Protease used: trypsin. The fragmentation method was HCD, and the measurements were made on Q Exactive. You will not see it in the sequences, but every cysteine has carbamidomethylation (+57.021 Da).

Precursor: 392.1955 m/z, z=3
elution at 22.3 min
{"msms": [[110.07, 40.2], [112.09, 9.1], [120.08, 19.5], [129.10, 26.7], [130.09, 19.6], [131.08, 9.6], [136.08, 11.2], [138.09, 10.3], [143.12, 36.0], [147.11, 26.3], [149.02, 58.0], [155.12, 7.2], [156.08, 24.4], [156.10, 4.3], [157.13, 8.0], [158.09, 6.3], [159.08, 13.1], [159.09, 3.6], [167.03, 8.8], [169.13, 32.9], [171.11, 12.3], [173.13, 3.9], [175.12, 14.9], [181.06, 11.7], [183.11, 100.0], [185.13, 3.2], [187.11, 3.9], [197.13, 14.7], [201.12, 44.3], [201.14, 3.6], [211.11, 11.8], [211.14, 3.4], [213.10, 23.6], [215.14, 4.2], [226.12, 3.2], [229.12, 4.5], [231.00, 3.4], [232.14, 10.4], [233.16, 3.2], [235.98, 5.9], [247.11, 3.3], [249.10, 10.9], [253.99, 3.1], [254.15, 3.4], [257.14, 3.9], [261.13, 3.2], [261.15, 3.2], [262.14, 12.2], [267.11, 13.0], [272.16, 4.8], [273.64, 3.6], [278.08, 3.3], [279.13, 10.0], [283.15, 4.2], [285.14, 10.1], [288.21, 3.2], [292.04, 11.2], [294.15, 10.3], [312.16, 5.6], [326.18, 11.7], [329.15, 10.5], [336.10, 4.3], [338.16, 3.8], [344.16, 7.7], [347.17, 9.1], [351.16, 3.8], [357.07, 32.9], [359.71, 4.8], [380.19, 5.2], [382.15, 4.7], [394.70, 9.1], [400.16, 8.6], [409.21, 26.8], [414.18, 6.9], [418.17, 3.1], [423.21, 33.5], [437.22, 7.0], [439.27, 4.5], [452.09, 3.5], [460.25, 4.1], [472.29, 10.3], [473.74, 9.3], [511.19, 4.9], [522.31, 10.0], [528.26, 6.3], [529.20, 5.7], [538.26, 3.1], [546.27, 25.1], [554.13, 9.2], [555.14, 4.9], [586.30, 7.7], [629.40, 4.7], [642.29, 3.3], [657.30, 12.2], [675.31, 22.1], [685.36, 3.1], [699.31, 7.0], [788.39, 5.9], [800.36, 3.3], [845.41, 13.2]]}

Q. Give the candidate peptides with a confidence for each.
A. EVTGLEHFDK
Probability: 99%

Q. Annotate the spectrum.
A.
- 110.07: imm. H
- 120.08: imm. F
- 129.10: y1-H2O
- 130.09: y1-NH3
- 147.11: y1
- 201.12: a2
- 211.11: b2-H2O
- 229.12: b2
- 262.14: y2
- 273.64: y4^2+
- 312.16: b3-H2O
- 329.15: y5-H2O^2+
- 338.16: y5^2+
- 380.19: int LEH
- 394.70: y6^2+
- 400.16: int HFD
- 409.21: y3
- 414.18: int EHF
- 423.21: y7^2+
- 437.22: int GLEH
- 473.74: y8^2+
- 528.26: y4-H2O
- 529.20: int EHFD
- 546.27: y4
- 657.30: y5-H2O
- 675.31: y5
- 788.39: y6
- 845.41: y7

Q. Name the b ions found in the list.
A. b2.

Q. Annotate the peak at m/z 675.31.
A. m/z 675.31 corresponds to y5, i.e. the last 5 residues (EHFDK), charge 1+.

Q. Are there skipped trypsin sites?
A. It has none.

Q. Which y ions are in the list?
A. y1, y2, y3, y4, y5, y6, y7 and y8.